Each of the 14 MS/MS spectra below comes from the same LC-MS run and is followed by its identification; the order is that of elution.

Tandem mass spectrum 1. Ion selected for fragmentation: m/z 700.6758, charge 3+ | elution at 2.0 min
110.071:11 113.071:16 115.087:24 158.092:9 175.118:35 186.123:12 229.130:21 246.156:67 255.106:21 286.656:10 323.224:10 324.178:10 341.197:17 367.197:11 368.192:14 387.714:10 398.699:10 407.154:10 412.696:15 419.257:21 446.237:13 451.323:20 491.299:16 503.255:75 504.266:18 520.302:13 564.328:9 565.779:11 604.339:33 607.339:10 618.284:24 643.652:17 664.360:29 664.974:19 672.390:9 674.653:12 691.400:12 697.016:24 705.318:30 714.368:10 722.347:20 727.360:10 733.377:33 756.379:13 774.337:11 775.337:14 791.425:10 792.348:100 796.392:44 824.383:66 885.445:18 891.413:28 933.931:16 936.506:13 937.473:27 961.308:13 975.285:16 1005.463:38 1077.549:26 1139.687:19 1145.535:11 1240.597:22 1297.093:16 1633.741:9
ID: (tmtpro)-NTSGC(cam)LRN(deam)VSSDGAEAR isolated at M+1
Chance of being right: 0.85
Alternatives: something unlisted [0.15]
Fragment matches: 158.09 [y1-NH3] | 175.12 [y1] | 229.13 [y2-NH3] | 246.16 [y2] | 419.26 [b1] | 446.24 [y4] | 503.26 [y5] | 520.30 [b2] | 607.34 [b3] | 618.28 [y6] | 664.36 [b4] | 705.32 [y7] | 774.34 [y8-H2O] | 775.34 [y8-H2O iso1] | 792.35 [y8] | 796.39 [a5] | 824.38 [b5] | 891.41 [y9] | 937.47 [b6] | 1145.54 [y11-NH3]

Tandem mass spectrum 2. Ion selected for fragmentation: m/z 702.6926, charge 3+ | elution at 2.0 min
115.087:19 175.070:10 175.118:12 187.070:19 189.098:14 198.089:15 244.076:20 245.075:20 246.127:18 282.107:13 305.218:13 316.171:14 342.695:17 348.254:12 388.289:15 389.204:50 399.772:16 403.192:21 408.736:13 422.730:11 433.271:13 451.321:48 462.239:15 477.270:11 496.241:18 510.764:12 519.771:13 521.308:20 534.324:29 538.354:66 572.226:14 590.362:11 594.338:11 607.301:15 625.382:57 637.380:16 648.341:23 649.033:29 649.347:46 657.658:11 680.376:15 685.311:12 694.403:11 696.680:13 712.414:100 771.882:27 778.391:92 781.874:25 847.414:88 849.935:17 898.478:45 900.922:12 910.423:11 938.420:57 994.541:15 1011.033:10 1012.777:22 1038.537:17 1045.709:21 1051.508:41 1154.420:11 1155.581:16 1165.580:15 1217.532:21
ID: (tmtpro)-QTDEC(cam)IRGESSSK(tmtpro) isolated at M+1
Chance of being right: 0.90
Fragment matches: 175.07 [internal SS] | 187.07 [internal GE] | 245.08 [internal DE] | 433.27 [b1] | 451.32 [y1] | 534.32 [b2] | 538.35 [y2] | 625.38 [y3] | 649.35 [b3] | 694.40 [y4-H2O] | 696.68 [precursor-NH3+++] | 712.41 [y4] | 778.39 [b4] | 898.48 [y6] | 910.42 [a5] | 938.42 [b5] | 1051.51 [b6]

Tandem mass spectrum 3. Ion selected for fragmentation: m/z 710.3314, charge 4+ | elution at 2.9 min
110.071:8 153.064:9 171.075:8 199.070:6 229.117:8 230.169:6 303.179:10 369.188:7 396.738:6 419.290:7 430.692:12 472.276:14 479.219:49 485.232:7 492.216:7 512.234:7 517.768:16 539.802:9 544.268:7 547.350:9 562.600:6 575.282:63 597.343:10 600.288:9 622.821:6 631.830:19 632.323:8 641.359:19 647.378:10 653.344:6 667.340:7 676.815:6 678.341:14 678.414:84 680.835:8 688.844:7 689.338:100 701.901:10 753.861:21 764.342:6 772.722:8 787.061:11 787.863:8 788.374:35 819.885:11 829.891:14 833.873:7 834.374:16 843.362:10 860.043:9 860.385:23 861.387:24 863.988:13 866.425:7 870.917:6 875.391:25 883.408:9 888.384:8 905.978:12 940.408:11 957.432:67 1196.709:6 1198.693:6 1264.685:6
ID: (tmtpro)-RGEQC(cam)VDIDEC(cam)TIPPYC(cam)HQR isolated at M+1
Chance of being right: 0.99
Fragment matches: 110.07 [immonium H] | 229.12 [internal DI] | 303.18 [y2] | 430.69 [y6++] | 479.22 [y7++] | 517.77 [b6++] | 575.28 [b7++] | 622.82 [b8-H2O++] | 631.83 [b8++] | 647.38 [b3] | 680.84 [b9-NH3++] | 689.34 [b9++] | 753.86 [b10++] | 833.87 [b11++] | 834.37 [b11++ iso1] | 843.36 [y6-NH3] | 860.39 [y6] | 861.39 [y6 iso1] | 875.39 [b12-H2O++] | 940.41 [y7-NH3] | 957.43 [y7]

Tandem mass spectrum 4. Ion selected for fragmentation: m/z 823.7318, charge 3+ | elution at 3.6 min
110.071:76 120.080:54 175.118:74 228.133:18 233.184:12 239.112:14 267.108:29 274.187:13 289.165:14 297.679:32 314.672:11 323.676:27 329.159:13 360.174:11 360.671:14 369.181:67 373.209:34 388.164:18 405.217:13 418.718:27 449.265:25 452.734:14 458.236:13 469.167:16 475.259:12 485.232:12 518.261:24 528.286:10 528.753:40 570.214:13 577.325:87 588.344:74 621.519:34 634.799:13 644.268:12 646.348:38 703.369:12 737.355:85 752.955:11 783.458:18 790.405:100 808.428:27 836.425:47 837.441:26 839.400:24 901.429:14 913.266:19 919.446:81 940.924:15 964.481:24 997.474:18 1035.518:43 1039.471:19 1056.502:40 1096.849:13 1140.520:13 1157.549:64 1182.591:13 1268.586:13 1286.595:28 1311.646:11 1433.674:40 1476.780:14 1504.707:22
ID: (tmtpro)-SGQC(cam)VQAFETHESDINSVR isolated at M+1
Chance of being right: 0.99
Fragment matches: 110.07 [immonium H] | 120.08 [immonium F] | 175.12 [y1] | 228.13 [internal VQ] | 239.11 [internal TH] | 267.11 [internal HE] | 274.19 [y2] | 388.16 [internal QC(cam)V] | 449.27 [b2] | 458.24 [y4-NH3] | 469.17 [internal HESD] | 475.26 [y4] | 528.75 [y9++] | 577.33 [b3] | 588.34 [y5] | 634.80 [y11-H2O++] | 703.37 [y6] | 737.36 [b4] | 790.41 [y7] | 808.43 [a5] | 836.43 [b5] | 901.43 [y8-H2O] | 919.45 [y8] | 940.92 [b14++] | 964.48 [b6] | 997.47 [b15++] | 1035.52 [b7] | 1039.47 [y9-NH3] | 1056.50 [y9] | 1140.52 [y10-NH3] | 1157.55 [y10] | 1182.59 [b8] | 1268.59 [y11-H2O] | 1286.60 [y11] | 1311.65 [b9] | 1433.67 [y12] | 1504.71 [y13]

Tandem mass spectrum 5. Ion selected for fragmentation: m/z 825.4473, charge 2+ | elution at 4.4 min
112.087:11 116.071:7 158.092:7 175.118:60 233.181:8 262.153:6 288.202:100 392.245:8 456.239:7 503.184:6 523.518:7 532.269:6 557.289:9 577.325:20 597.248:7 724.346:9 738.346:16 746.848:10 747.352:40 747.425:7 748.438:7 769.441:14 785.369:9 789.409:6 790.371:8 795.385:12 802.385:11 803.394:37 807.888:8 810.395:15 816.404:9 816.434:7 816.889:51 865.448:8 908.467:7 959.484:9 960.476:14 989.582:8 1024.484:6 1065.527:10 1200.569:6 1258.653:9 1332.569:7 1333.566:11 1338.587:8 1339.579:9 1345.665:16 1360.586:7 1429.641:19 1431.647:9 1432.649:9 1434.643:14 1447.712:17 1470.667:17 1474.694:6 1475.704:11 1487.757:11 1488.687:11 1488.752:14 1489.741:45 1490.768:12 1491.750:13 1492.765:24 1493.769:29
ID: (tmtpro)-SGQLGIQEEDLR isolated at M+1
Chance of being right: 0.99
Fragment matches: 112.09 [immonium R-NH3] | 158.09 [y1-NH3] | 175.12 [y1] | 288.20 [y2] | 392.25 [b1] | 532.27 [y4] | 577.33 [b3] | 747.43 [b5] | 816.43 [precursor-NH3++] | 959.48 [y8]

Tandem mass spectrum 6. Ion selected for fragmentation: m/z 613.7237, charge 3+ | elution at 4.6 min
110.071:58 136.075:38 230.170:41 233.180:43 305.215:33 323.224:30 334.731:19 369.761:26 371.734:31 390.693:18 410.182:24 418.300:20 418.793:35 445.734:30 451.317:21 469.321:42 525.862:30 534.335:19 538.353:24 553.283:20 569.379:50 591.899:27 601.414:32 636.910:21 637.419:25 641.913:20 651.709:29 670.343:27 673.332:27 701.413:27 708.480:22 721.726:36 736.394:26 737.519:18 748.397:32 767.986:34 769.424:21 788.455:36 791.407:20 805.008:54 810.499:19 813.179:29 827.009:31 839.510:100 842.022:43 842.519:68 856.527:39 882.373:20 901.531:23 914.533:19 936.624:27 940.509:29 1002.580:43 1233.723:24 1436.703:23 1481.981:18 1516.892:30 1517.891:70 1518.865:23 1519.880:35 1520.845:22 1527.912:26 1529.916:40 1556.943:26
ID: (tmtpro)-K(tmtpro)VTLSYSK(tmtpro) isolated at M+1
Chance of being right: 0.99
Fragment matches: 136.08 [immonium Y] | 305.22 [cleaved tag] | 418.79 [b2++] | 451.32 [y1] | 469.32 [b3++] | 525.86 [b4++] | 538.35 [y2] | 569.38 [b5++] | 701.41 [y3] | 737.52 [b1] | 788.46 [y4] | 901.53 [y5] | 1002.58 [y6]

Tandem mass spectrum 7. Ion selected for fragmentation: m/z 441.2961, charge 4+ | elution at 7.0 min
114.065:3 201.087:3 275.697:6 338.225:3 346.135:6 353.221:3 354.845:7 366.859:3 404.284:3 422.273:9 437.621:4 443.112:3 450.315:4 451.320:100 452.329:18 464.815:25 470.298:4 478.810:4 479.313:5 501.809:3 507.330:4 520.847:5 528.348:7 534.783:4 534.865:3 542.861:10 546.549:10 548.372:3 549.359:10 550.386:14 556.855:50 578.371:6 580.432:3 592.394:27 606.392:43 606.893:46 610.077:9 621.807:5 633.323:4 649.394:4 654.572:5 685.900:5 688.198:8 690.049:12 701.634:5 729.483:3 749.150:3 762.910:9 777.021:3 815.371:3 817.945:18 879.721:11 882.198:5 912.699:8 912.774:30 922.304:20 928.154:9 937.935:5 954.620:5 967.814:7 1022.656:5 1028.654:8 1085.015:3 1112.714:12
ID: (tmtpro)-TLRPALVGVVK(tmtpro) isolated at M+1
Chance of being right: 0.99
Fragment matches: 275.70 [y2++] | 338.23 [b3++] | 422.27 [b5++] | 451.32 [y1] | 470.30 [b6-NH3++] | 478.81 [b6++] | 479.31 [b6++ iso1] | 528.35 [b7++] | 550.39 [y2] | 556.86 [b8++] | 606.39 [b9++] | 606.89 [b9++ iso1] | 1112.71 [b8]

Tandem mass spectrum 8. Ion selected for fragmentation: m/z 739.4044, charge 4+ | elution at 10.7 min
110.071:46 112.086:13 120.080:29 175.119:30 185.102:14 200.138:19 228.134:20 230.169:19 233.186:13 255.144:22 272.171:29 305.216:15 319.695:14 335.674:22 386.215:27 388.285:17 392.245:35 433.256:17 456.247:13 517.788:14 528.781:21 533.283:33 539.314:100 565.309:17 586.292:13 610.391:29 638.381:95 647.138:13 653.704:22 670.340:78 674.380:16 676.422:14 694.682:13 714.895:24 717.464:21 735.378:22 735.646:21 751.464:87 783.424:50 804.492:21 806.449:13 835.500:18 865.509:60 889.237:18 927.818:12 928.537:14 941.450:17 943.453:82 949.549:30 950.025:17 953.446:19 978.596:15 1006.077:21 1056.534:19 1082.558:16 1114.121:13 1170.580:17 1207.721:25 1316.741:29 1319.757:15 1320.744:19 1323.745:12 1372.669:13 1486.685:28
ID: (tmtpro)-SFVLNLGK(tmtpro)DSNNLC(cam)LHFNPR isolated at M+1
Chance of being right: 0.99
Fragment matches: 110.07 [immonium H] | 112.09 [immonium R-NH3] | 120.08 [immonium F] | 175.12 [y1] | 200.14 [internal LN-CO] | 228.13 [internal LN] | 255.14 [y2-NH3] | 272.17 [y2] | 305.22 [cleaved tag] | 335.67 [y5++] | 386.22 [y3] | 392.25 [b1] | 533.28 [y4] | 539.31 [b2] | 610.39 [a3] | 638.38 [b3] | 670.34 [y5] | 751.46 [b4] | 783.42 [y6] | 835.50 [b10++] | 865.51 [b5] | 943.45 [y7] | 978.60 [b6] | 1006.08 [b13++] | 1056.53 [y8] | 1170.58 [y9] | 1486.69 [y12]

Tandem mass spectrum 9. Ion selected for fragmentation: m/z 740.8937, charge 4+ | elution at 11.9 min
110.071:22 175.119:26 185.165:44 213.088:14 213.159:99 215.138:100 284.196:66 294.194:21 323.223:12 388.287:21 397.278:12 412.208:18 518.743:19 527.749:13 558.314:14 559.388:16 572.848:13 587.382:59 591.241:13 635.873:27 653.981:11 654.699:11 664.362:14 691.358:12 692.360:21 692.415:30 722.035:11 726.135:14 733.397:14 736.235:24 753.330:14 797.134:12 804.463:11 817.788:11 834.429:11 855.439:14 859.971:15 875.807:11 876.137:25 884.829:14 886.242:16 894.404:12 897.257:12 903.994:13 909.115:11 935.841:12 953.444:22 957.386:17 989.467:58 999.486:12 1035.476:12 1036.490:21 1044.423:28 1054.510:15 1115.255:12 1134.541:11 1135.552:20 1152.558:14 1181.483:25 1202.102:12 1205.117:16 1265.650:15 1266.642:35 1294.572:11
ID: VLALPGK(tmtpro)PPFLTQLHSC(cam)FQTMDR
Chance of being right: 0.90
Fragment matches: 110.07 [immonium H] | 175.12 [y1] | 185.17 [a2] | 213.16 [b2] | 284.20 [b3] | 397.28 [b4] | 587.38 [internal PGK(tmtpro)] | 591.24 [y9++] | 753.33 [y12-H2O++] | 855.44 [y19+++] | 957.39 [y7] | 989.47 [y16++] | 1044.42 [y8] | 1181.48 [y9] | 1294.57 [y10]

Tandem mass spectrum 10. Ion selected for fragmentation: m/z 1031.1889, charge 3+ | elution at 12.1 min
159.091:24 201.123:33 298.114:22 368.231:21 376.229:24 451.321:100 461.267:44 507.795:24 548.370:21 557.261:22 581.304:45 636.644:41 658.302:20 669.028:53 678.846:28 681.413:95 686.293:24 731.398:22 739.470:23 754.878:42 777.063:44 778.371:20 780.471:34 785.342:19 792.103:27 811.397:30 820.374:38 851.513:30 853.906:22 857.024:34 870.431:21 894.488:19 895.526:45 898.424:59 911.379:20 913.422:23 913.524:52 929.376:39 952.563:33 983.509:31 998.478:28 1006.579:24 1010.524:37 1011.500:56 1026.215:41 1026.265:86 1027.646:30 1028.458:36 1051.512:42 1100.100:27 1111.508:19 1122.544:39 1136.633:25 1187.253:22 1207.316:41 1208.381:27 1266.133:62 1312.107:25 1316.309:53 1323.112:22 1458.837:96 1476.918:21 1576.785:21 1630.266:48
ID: (tmtpro)-SS(ph)PELLPSGVTDENEVTTAVTEK(tmtpro)
Chance of being right: 0.85
Alternatives: (tmtpro)-S(ph)SPELLPSGVTDENEVTTAVTEK(tmtpro) [0.05]
Same sequence; the site is what is uncertain.
Fragment matches under the best match: 451.32 [y1] | 461.27 [b2-H3PO4] | 557.26 [internal PSGVTD] | 681.41 [y3] | 780.47 [y4] | 785.34 [b4] | 851.51 [y5] | 870.43 [a5] | 898.42 [b5] | 913.52 [b6-H3PO4] | 952.56 [y6] | 983.51 [y16-H2O++] | 1011.50 [b6]

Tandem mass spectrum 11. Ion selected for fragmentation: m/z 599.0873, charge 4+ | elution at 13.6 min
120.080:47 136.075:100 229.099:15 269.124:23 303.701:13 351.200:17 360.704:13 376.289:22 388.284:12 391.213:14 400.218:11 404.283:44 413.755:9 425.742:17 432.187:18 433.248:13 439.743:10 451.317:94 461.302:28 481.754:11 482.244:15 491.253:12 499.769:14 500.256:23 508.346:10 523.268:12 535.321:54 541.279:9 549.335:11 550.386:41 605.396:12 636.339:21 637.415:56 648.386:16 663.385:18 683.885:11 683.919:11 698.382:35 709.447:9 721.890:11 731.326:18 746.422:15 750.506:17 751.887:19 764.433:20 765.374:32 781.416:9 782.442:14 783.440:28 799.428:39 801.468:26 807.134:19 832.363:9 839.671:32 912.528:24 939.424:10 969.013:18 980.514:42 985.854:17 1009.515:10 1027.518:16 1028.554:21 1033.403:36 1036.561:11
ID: (tmtpro)-VMYTPMAPGNYLISVK(tmtpro) isolated at M+1
Chance of being right: 0.99
Fragment matches: 136.08 [immonium Y] | 269.12 [internal PGN] | 376.29 [a1] | 404.28 [b1] | 432.19 [internal PGNY] | 451.32 [y1] | 535.32 [b2] | 550.39 [y2] | 637.42 [y3] | 698.38 [b3] | 750.51 [y4] | 781.42 [b4-H2O] | 799.43 [b4] | 1009.52 [b6-H2O] | 1027.52 [b6]

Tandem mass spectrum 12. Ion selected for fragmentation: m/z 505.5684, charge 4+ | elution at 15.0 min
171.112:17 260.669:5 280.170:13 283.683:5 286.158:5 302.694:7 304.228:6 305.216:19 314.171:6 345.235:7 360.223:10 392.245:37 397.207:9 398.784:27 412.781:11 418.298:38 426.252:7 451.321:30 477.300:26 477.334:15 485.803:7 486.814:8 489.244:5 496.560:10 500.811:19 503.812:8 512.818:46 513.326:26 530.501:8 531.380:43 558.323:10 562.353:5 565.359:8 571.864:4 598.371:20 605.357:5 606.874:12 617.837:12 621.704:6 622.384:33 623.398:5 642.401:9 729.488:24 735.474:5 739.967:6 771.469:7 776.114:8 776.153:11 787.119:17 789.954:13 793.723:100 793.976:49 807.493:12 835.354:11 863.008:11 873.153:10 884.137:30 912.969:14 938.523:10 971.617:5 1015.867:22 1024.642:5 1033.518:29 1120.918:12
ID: (tmtpro)-ILPTLEAVAALGNK(tmtpro) isolated at M+1
Chance of being right: 0.99
Fragment matches: 305.22 [cleaved tag] | 314.17 [internal LEA] | 418.30 [b1] | 451.32 [y1] | 500.81 [precursor-H2O++++] | 531.38 [b2] | 565.36 [y2] | 605.36 [y3-NH3] | 622.38 [y3] | 729.49 [b4] | 735.47 [y4] | 971.62 [b6] | 1024.64 [b7-H2O]

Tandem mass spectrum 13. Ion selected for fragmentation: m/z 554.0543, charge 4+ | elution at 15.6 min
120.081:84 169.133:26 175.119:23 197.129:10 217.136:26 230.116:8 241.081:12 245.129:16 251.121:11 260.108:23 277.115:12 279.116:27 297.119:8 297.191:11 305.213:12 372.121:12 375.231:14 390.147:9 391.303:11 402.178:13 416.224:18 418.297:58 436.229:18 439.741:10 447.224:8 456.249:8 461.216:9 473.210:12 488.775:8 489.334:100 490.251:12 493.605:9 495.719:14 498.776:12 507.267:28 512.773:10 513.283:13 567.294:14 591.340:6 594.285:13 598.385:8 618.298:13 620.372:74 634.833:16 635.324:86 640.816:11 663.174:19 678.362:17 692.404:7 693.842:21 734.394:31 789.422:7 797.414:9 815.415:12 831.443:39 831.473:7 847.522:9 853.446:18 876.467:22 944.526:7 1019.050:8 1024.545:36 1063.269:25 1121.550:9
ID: (tmtpro)-LAMQEFMILPVGAANFR isolated at M+1
Chance of being right: 0.99
Fragment matches: 120.08 [immonium F] | 169.13 [internal PV-CO] | 175.12 [y1] | 197.13 [internal PV] | 217.14 [internal MI-CO] | 245.13 [internal MI] | 251.12 [internal FM-CO] | 277.12 [internal EF] | 279.12 [internal FM] | 305.21 [cleaved tag] | 416.22 [y8++] | 418.30 [b1] | 436.23 [y3] | 489.33 [b2] | 507.27 [y4] | 618.30 [y6-NH3] | 620.37 [b3] | 635.32 [y6] | 734.39 [y7] | 831.44 [y8] | 944.53 [y9] | 1024.55 [b6]

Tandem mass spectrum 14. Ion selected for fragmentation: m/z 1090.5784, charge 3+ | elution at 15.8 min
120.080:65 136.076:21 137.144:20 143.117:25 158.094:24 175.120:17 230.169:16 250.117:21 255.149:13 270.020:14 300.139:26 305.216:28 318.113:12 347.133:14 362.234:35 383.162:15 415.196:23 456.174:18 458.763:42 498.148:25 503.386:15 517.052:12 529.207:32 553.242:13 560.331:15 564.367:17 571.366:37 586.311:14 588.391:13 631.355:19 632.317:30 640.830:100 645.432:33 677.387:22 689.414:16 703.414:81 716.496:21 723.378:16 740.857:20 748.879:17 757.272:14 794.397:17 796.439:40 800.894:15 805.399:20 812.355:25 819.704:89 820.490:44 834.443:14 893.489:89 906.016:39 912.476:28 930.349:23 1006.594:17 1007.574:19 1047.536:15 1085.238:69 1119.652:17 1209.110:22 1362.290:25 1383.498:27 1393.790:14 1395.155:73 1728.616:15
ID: (tmtpro)-GPLMVNSNYYAMDLLYILPTHIQAAR isolated at M+1
Chance of being right: 0.90
Fragment matches: 136.08 [immonium Y] | 158.09 [y1-NH3] | 175.12 [y1] | 318.11 [internal AMD] | 362.23 [b1] | 529.21 [internal YYAM] | 560.33 [y10++] | 689.41 [y12-H2O++] | 703.41 [b4] | 796.44 [y7] | 893.49 [y8] | 1006.59 [y9] | 1119.65 [y10]

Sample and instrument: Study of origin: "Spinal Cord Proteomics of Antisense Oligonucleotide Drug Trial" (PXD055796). Sample source (organism): Homo sapiens. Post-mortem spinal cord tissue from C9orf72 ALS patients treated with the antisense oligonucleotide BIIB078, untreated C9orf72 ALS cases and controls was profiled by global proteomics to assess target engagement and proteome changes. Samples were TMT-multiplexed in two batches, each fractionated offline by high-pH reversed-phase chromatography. Sample conditions: run type: fraction series; material: spinal cord tissue; extract: high-pH reversed-phase peptide fraction; fraction: 43. Protease used: trypsin. Instrument = Orbitrap Astral; fragmentation = HCD.